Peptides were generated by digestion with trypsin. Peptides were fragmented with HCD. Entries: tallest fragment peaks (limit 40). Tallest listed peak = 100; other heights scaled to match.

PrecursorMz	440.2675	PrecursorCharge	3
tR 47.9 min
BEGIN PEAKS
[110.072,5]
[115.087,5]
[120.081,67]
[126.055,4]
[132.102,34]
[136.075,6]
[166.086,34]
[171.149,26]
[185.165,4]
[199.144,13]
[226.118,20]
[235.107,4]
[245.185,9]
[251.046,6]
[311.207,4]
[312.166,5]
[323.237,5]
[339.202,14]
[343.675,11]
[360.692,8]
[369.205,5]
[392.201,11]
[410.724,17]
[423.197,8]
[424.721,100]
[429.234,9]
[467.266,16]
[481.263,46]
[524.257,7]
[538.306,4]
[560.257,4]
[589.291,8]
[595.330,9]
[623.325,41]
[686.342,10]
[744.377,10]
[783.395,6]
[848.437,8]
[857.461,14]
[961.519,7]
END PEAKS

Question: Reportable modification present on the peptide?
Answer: No reportable modification.

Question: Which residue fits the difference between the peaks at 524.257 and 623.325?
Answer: The gap equals 99.068 and corresponds to valine (V), which has a residue mass of 99.068.

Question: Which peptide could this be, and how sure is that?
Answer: {"TREHVPQLLLL": "99%"}

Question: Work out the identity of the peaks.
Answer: H immonium at 110.072, y1 at 132.102, internal-PQ at 226.118, y2 at 245.185, b5(2+) at 312.166, internal-PQL at 339.202, b6(2+) at 360.692, b7(2+) at 424.721, b8(2+) at 481.263, b4 at 524.257, a5 at 595.330, b5 at 623.325, b7 at 848.437, b8 at 961.519

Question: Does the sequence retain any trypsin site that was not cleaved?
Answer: The enzyme failed to cut after R2, giving a count of 1.

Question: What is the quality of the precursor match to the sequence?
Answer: Error in ppm: +2.9 (calculated m/z 440.2662).

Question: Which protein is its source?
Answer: Collagen alpha-3(VI) chain (Col6a3, E9PWQ3), residues 738 to 748.